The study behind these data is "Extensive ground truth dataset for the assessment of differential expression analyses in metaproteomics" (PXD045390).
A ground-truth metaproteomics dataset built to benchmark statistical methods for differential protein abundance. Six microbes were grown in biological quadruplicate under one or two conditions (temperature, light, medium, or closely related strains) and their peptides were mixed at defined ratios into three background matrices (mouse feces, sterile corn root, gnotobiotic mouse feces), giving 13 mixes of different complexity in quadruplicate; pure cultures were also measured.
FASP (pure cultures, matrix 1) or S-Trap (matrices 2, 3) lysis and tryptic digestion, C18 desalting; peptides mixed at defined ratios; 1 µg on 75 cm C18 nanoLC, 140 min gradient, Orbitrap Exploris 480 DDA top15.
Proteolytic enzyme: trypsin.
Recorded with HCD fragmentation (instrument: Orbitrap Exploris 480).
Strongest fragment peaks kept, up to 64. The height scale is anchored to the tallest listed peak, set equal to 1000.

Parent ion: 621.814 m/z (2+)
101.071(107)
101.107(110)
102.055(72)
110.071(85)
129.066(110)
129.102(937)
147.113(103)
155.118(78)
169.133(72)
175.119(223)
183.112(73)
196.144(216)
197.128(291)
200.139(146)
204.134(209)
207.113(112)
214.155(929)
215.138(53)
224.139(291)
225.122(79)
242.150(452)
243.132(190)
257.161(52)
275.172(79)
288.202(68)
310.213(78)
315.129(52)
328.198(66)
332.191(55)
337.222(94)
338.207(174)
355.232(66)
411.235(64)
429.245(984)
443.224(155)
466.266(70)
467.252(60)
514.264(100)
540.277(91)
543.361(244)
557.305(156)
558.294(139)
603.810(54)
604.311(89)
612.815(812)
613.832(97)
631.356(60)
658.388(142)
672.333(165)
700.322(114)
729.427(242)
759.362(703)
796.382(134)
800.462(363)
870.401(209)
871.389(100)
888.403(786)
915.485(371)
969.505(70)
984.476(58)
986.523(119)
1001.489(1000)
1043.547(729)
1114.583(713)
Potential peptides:
- QIIESNEPGAGK 90%
Modified residues: none
Chemical formula: C52H87N15O20
Bonds covered: 10 of 11
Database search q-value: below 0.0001
Neutral mass: 1241.613 Da
Fragment matches: 101.071 a1, 101.107 immonium K, 102.055 immonium E, 129.066 int GA, 129.102 y1-H2O, 147.113 y1, 204.134 y2, 214.155 a2, 215.138 int IE-CO, 224.139 b2-H2O, 225.122 b2-NH3, 242.150 b2, 243.132 int IE, 275.172 y3, 332.191 y4, 337.222 b3-H2O, 338.207 b3-NH3, 355.232 b3, 429.245 y5, 466.266 b4-H2O, 467.252 b4-NH3, 540.277 y6-H2O, 612.815 precursor-H2O++, 672.333 y7, 759.362 y8, 796.382 b7-H2O, 870.401 y9-H2O, 888.403 y9, 1001.489 y10, 1114.583 y11
Another precursor seems to contribute: KAGADAADAVVVR (2+, m/z 621.85): 175.119 y1, 200.139 b2, 257.161 b3, 328.198 b4, 443.224 b5, 514.264 b6, 543.361 y5, 658.388 y6, 700.322 b8, 729.427 y7, 800.462 y8, 915.485 y9, 969.505 b11, 986.523 y10, 1043.547 y11